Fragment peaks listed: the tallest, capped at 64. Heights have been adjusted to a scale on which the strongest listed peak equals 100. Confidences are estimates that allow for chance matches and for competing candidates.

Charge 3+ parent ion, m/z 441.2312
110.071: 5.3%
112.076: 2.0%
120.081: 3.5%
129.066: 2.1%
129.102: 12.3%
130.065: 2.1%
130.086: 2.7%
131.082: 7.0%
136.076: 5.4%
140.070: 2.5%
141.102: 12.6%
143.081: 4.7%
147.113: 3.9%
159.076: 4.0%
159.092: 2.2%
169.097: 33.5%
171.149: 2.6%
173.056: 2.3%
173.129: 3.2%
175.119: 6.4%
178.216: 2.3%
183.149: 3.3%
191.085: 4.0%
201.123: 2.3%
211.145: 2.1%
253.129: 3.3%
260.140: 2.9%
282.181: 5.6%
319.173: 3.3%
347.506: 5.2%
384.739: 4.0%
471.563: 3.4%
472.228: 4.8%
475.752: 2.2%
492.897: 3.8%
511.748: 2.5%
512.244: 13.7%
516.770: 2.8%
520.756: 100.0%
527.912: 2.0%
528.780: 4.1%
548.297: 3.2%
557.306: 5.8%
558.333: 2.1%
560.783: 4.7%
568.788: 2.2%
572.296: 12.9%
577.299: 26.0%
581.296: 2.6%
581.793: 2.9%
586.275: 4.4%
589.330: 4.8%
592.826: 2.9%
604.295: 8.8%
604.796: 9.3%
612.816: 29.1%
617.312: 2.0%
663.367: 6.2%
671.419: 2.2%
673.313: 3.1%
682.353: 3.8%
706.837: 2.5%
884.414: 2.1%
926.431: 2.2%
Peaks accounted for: 175.12: y1 | 586.28: y5 | 673.31: y6 | 472.23: y9²⁺ | 520.76: y10²⁺ | 347.51: y10³⁺ | 577.30: y11²⁺ | 612.82: y12²⁺ | 169.10: b2 | 282.18: b3 | 926.43: y9-NH3 | 511.75: y10-H2O²⁺ | 512.24: y10-NH3²⁺ | 568.79: y11-NH3²⁺ | 141.10: a2 | 183.15: internal LP-CO | 211.15: internal LP
Proposed sequence: PALPGGRSPGPC[+57.0215]R - near certain, 99%
Chemical formula: C55H92N20O16S | Calculated monoisotopic mass: 1320.6721 Da | Explained intensity: 58% | Bonds covered: 7 of 12 | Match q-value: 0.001 | Neutral mass: 1320.672 Da | Order not shown by the fragments: G5-R7, P9-C12

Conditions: These are HCD spectra acquired on Orbitrap Fusion ETD. The sample consists of synthetic peptides.